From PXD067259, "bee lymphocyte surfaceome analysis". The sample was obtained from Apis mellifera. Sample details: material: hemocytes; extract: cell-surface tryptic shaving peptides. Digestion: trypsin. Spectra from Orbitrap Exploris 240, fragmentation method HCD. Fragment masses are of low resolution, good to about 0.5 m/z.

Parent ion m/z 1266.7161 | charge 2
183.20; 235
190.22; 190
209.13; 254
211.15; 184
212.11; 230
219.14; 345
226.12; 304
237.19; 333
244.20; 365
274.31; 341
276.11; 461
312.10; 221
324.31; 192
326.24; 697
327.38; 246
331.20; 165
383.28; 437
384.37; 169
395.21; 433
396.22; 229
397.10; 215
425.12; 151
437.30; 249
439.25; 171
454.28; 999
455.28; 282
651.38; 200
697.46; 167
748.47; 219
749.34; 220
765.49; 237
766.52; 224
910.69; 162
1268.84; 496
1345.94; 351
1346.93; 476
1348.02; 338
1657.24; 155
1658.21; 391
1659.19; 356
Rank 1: AM[Oxidation]GFPLDKPVDPLLLVLSNIHVK
How sure: 90%
PTMs: oxidation on M2
Molecular formula: C118H194N28O31S
Monoisotopic mass: 2531.4186 Da
Backbone bonds with an ion: 7 of 22
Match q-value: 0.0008
From protein: Hexamerin 70b (Hex70b, Q6J4Q1)
Taxon: Apis mellifera
Neutral mass: 2531.418 Da
Annotated peaks:
219.14  b2
276.11  b3
383.28  y3
395.21  a4
697.46  y6
748.47  b7
1345.94  y12
1657.24  y15